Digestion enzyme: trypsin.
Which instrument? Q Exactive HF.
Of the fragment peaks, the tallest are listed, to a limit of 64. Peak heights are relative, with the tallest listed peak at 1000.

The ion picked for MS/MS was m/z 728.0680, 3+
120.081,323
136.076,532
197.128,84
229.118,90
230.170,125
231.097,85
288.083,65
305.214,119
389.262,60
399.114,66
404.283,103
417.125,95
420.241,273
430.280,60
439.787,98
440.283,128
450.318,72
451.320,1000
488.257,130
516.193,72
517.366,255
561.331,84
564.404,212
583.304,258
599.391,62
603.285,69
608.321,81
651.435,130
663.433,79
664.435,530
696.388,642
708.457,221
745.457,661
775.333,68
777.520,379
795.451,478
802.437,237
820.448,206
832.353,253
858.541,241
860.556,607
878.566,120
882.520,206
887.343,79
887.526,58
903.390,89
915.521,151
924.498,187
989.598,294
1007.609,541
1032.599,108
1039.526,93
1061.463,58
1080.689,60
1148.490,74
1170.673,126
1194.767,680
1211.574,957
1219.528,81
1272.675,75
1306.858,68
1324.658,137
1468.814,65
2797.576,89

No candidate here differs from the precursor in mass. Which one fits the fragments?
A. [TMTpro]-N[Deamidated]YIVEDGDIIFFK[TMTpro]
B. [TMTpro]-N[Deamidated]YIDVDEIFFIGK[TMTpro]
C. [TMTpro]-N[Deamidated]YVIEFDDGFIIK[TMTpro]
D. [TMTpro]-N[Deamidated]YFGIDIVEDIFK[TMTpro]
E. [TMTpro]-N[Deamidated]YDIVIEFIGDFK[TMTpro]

A, peptide [TMTpro]-N[Deamidated]YIVEDGDIIFFK[TMTpro].

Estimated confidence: high, 99%
Fragment matches: 451.32 [y_1]; 745.46 [y_3]; 858.54 [y_4]; 420.24 [b_1]; 583.30 [b_2]; 696.39 [b_3]; 795.45 [b_4]; 924.50 [b_5]; 1039.53 [b_6]; 1211.57 [b_8]; 1324.66 [b_9]; 229.12 [internal VE]; 288.08 [internal DGD]; 417.13 [internal EDGD]; 120.08 [F immonium]; 136.08 [Y immonium]; 305.21 [intact tag]